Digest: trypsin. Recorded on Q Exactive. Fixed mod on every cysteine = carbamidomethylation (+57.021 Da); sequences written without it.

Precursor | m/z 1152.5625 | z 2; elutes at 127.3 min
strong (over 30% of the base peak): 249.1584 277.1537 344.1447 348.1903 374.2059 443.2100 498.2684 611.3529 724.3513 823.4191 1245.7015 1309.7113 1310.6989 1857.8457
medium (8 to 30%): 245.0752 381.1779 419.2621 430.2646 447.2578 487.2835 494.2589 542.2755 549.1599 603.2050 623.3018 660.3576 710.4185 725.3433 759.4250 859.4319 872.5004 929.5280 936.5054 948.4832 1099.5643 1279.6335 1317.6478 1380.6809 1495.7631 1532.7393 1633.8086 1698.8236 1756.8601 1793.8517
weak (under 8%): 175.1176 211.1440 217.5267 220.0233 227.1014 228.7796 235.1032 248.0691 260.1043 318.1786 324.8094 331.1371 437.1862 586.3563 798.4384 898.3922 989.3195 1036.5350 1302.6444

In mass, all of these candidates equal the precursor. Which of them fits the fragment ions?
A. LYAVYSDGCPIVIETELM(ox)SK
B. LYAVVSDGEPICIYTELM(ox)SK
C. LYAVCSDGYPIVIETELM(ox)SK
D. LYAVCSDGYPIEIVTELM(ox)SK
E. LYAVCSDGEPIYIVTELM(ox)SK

Candidate E. b and y ions matched to peaks: 8 for A, 8 for B, 9 for C, 11 for D and 13 for E.

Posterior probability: 99%
Peak labels: 211.1440 [int. PI], 227.1014 [int. EP], 248.0691 [int. CS], 249.1584 [a(2)], 260.1043 [int. VC], 277.1537 [b(2)], 348.1903 [b(3)], 374.2059 [int. PIY], 381.1779 [y(3)], 419.2621 [a(4)], 430.2646 [y(4)-CH4SO], 447.2578 [b(4)], 494.2589 [y(4)], 586.3563 [int. PIYIV], 623.3018 [y(5)], 660.3576 [y(6)-CH4SO], 724.3513 [y(6)], 759.4250 [y(7)-CH4SO], 823.4191 [y(7)], 872.5004 [y(8)-CH4SO], 936.5054 [y(8)], 1099.5643 [y(9)], 1245.7015 [y(11)-CH4SO], 1309.7113 [y(11)], 1495.7631 [y(13)], 1793.8517 [y(16)-CH4SO], 1857.8457 [y(16)]